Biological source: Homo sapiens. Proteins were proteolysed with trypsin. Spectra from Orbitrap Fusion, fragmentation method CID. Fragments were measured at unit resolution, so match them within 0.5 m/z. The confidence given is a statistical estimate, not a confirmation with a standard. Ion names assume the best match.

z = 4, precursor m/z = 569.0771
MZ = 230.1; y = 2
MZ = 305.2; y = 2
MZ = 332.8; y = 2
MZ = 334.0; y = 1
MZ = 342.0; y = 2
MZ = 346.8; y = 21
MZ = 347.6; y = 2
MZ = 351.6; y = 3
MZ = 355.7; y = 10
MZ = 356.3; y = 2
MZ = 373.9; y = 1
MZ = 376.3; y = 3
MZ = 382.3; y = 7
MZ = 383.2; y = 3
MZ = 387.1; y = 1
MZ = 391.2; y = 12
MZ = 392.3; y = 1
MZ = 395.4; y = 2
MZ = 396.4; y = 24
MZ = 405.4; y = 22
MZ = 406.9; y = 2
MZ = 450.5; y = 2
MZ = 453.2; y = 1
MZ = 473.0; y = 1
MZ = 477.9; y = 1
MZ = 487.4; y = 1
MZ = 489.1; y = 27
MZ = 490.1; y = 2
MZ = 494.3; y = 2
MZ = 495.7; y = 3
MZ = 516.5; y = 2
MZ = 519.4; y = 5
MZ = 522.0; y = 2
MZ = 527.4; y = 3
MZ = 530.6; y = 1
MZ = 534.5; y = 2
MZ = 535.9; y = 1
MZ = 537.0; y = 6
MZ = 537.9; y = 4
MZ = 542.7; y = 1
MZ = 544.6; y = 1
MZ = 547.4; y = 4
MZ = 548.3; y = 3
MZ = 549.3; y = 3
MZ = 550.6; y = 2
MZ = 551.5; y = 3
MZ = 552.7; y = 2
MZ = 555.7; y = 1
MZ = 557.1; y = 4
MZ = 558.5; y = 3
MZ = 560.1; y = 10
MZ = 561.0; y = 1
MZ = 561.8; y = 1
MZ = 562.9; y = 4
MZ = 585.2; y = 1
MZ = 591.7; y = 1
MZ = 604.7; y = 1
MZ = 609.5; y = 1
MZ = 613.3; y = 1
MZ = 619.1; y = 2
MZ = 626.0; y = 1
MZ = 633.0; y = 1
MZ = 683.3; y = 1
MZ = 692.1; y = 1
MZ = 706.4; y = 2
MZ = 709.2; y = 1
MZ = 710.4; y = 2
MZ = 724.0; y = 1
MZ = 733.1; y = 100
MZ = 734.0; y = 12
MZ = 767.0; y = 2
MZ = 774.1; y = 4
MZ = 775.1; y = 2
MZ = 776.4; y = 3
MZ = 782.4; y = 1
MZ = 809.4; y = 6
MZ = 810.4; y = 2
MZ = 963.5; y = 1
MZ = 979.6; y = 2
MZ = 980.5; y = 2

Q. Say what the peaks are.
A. {"376.3": "y1 +K(+229.16)", "733.1": "y8++", "489.1": "y8+++", "355.7": "b5++", "809.4": "b6 +V", "405.4": "b6++", "346.8": "b5-H2O++", "396.4": "a2 or b6-H2O++", "810.4": "b6 isotope"}

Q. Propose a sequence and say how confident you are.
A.
1. (+229.16)-HGANTVPIK(+229.16)DYENK(+229.16) (prob. 99%)

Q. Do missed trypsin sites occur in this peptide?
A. Yes; the enzyme missed 1, after K9.

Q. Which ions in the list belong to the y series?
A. y1 and y8.

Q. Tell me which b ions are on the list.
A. b5 and b6.